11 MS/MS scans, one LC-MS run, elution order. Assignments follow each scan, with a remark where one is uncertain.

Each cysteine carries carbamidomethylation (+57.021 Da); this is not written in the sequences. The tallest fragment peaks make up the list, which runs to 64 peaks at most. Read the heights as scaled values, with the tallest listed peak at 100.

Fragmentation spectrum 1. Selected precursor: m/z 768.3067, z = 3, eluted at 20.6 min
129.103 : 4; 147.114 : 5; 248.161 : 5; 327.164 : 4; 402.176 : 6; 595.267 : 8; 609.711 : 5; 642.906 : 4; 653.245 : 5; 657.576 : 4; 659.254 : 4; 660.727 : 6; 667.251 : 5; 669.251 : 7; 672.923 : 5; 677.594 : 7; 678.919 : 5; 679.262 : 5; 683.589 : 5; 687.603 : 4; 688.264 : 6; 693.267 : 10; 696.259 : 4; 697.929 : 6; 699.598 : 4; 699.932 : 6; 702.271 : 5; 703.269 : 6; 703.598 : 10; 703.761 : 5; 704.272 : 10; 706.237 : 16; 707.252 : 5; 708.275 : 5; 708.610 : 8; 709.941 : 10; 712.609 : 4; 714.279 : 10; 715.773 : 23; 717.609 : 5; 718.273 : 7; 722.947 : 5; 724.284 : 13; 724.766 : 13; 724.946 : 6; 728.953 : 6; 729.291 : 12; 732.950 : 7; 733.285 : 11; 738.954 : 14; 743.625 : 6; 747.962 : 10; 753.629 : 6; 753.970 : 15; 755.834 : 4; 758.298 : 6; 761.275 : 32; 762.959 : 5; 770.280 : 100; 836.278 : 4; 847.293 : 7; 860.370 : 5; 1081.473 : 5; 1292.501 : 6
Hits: none found

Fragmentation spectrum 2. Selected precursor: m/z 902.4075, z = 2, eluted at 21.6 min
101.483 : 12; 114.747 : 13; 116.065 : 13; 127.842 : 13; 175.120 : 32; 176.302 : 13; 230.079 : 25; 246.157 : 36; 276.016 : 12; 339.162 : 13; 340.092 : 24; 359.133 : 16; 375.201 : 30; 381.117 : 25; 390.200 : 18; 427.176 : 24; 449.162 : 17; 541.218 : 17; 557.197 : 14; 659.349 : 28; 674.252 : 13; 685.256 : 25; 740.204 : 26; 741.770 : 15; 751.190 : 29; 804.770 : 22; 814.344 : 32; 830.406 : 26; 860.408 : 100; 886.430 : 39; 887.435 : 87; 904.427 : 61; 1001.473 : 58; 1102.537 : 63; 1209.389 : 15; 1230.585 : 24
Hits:
- SGSNNNQTNGGNGGGIEAR (0.99)
Peak annotations: y1 (175.120); y2 (246.157); y3 (375.201); y7 (659.349); y9 (830.406); y10 (887.435); y11 (1001.473); y12 (1102.537); y13 (1230.585); b6-NH3 (557.197); b7-NH3 (685.256)

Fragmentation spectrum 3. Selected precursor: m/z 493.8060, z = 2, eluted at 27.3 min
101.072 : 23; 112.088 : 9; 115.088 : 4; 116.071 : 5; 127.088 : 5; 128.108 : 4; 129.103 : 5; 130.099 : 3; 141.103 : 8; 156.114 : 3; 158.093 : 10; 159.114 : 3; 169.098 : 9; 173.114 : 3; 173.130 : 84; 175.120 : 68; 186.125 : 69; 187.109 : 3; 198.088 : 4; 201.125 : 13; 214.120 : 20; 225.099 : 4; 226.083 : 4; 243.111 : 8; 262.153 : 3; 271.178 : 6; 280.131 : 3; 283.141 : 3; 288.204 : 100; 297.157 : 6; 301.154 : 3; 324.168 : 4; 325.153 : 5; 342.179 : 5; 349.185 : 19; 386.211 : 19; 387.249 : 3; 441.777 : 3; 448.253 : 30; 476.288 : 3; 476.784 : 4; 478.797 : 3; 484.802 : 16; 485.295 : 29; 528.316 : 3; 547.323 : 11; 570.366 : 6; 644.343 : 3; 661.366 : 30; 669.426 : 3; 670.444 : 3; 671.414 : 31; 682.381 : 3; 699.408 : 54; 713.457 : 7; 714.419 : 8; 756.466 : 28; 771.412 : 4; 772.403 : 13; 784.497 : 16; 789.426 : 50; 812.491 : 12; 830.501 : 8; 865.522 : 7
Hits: unassigned

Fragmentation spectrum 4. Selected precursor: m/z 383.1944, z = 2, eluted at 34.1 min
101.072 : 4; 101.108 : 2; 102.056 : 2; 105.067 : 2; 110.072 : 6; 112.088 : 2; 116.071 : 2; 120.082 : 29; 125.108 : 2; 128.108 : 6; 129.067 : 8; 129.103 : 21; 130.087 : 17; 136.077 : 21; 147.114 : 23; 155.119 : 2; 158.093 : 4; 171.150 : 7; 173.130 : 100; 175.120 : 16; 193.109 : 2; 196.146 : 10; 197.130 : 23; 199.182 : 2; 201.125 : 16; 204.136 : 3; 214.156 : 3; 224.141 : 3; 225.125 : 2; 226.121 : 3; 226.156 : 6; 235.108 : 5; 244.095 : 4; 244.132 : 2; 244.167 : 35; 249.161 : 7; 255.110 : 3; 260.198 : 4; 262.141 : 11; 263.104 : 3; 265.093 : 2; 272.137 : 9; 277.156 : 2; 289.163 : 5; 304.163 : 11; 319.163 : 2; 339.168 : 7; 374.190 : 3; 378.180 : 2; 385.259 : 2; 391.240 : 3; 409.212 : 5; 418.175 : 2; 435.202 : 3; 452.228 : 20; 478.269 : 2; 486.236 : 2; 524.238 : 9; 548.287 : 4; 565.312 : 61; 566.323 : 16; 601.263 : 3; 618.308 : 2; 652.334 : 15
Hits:
- FGELDGK (0.50)
- other (0.50)
Peak annotations: y1 (147.114); y2 (204.136); y3 (319.163); y6 (618.308); y1-H2O (129.103); y1-NH3 (130.087); y5-H2O²⁺ (272.137); b6-H2O (601.263); precursor-H2O²⁺ (374.190); immonium K (101.108); immonium E (102.056); immonium F (120.082)

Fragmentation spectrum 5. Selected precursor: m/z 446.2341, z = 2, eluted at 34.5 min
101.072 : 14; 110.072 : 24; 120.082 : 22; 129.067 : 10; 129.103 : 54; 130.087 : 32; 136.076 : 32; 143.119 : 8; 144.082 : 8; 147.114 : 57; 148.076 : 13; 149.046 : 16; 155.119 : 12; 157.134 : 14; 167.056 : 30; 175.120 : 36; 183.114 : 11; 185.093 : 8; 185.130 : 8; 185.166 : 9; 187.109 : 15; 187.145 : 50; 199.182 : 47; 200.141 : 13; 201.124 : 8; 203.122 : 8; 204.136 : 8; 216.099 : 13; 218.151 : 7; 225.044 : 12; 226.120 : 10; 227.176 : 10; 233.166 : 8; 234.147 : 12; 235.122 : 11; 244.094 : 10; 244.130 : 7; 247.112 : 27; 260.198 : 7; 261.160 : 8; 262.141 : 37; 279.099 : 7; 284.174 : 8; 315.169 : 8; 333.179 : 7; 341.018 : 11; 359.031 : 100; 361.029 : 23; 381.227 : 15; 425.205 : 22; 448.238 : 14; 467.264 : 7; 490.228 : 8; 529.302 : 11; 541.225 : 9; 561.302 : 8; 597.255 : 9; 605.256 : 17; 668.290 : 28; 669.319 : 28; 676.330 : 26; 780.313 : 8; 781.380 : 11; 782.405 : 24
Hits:
- TNFPVEGK (0.80)
- other (0.20)
Peak annotations: y1 (147.114); y2 (204.136); y3 (333.179); y5 (529.302); b2 (216.099); y1-H2O (129.103); y1-NH3 (130.087); y2-NH3 (187.109); y3-H2O (315.169); immonium F (120.082)

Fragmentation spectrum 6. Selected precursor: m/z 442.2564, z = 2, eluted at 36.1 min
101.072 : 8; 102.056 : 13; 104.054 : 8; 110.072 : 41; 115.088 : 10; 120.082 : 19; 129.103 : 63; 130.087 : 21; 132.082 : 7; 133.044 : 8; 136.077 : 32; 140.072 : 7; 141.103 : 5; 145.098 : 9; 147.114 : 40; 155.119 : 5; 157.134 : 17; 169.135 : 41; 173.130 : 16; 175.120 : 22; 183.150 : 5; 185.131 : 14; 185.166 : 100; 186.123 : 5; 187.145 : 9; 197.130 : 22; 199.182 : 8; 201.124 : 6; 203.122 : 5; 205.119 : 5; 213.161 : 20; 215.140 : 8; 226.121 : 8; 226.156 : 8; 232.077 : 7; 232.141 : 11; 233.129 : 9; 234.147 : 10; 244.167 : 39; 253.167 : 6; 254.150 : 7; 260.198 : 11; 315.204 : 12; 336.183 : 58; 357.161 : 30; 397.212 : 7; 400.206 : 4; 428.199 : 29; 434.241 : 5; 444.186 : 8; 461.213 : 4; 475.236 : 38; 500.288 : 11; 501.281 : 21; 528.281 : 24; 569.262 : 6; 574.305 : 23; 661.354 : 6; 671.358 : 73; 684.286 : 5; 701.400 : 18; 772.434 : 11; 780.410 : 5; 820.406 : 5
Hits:
- IVPVCAPK (0.90)
Peak annotations: y1 (147.114); y2 (244.167); y3 (315.204); y4 (475.236); y5 (574.305); y6 (671.358); y6²⁺ (336.183); b2 (213.161); y1-H2O (129.103); y1-NH3 (130.087); y2-H2O (226.156); a2 (185.166); PVC internal (357.161); PVCA internal (428.199); immonium C(cam) (133.044)

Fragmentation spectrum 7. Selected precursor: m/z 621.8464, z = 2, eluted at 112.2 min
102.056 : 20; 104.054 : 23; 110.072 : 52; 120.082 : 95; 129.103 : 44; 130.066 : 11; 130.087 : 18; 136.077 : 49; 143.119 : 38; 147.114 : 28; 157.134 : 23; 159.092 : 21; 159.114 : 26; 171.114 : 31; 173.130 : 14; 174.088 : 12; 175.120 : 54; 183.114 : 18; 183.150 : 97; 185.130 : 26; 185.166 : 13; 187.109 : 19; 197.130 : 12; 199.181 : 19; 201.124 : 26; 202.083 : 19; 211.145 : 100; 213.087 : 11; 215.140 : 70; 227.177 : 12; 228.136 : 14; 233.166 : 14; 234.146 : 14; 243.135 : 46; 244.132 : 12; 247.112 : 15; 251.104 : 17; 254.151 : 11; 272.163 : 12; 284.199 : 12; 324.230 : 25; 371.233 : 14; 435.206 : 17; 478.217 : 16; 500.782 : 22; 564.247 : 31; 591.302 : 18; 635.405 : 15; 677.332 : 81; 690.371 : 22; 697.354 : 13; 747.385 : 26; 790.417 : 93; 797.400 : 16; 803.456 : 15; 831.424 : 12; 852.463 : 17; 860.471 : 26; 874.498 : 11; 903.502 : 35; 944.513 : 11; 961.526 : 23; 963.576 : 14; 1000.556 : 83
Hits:
- IEPLILEMER (0.98)
Peak annotations: y1 (175.120); y3 (435.206); y4 (564.247); y5 (677.332); y6 (790.417); y7 (903.502); y8 (1000.556); y8²⁺ (500.782); b2 (243.135); a2 (215.140); PLI internal (324.230); immonium E (102.056); immonium M (104.054)

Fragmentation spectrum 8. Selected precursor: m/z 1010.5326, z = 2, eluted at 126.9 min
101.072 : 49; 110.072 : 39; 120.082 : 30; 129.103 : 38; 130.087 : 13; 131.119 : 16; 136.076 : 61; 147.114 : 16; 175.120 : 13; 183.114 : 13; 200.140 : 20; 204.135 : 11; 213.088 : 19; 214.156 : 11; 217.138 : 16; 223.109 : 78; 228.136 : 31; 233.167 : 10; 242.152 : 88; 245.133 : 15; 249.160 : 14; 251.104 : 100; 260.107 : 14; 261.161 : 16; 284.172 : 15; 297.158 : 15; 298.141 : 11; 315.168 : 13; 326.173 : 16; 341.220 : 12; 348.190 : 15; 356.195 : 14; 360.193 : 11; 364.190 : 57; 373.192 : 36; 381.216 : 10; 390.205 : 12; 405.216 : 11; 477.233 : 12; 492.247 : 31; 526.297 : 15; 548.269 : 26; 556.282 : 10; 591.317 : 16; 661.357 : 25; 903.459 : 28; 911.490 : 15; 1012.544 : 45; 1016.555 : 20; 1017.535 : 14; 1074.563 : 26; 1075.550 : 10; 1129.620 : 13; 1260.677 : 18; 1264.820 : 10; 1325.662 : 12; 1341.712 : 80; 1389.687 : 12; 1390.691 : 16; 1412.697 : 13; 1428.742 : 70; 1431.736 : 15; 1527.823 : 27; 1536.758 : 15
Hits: unidentified

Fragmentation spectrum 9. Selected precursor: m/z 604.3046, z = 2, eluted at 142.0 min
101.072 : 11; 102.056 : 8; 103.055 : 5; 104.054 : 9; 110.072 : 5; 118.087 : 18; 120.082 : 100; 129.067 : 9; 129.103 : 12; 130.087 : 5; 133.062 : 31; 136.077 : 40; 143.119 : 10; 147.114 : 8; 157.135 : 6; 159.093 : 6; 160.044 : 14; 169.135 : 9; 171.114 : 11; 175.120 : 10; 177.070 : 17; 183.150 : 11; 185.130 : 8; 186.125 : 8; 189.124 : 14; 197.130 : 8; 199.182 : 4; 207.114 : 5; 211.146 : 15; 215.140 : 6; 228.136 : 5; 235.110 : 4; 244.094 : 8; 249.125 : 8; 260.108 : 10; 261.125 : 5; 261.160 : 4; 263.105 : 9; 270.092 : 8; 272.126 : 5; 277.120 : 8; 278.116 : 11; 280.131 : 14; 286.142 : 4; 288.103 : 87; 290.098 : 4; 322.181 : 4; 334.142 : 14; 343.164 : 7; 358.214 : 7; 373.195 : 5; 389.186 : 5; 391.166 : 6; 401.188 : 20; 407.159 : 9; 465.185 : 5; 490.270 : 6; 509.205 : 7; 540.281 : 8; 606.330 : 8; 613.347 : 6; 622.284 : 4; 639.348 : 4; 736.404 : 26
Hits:
- FEGMIGLGDVAV (0.60)
- other (0.40)
Peak annotations: y1 (118.087); y2 (189.124); b2 (277.120); b3 (334.142); b4 (465.185); y2-H2O (171.114); a2 (249.125); GLG internal (228.136); GDV internal (272.126); LGD internal (286.142); GLGD internal (343.164); immonium E (102.056); immonium M (104.054); immonium F (120.082)

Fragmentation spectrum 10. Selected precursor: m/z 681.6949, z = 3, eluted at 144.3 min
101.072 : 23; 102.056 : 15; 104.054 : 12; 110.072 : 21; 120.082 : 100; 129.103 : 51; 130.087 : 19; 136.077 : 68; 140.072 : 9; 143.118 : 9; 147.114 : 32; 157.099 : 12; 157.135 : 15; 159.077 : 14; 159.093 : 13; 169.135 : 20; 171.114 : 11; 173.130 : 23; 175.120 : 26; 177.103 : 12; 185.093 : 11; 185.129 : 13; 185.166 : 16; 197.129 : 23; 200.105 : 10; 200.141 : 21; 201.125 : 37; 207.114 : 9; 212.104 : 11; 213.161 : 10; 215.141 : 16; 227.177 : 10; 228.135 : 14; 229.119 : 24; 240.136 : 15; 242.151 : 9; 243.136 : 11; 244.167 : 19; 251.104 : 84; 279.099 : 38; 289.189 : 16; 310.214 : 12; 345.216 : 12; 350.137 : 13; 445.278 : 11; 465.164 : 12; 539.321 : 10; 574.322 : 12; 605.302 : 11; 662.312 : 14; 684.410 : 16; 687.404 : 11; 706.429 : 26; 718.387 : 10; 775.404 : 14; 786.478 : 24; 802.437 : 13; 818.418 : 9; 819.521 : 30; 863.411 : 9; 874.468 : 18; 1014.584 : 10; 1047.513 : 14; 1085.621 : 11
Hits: none found

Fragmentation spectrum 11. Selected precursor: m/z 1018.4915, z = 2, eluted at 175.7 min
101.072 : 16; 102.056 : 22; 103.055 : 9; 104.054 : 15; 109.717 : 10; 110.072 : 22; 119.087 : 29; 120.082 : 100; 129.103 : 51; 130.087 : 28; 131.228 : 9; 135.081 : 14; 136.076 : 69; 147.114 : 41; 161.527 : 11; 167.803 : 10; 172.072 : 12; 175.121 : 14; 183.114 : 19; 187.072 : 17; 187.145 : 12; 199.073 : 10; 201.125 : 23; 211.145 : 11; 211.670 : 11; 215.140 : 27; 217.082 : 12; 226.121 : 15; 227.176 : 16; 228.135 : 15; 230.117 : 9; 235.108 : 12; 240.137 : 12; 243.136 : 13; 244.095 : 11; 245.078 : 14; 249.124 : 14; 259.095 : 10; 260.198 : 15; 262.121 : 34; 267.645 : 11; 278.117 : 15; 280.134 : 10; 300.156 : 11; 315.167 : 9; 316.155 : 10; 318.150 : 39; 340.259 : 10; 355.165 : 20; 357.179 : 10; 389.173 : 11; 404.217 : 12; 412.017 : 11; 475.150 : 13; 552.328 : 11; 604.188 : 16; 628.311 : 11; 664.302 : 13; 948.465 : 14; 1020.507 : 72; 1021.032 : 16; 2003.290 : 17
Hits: no peptide assigned

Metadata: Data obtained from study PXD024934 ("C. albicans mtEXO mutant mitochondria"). The sample originates from Candida albicans. The proteins were cleaved with trypsin. Data were collected with HCD fragmentation on LTQ Orbitrap Elite.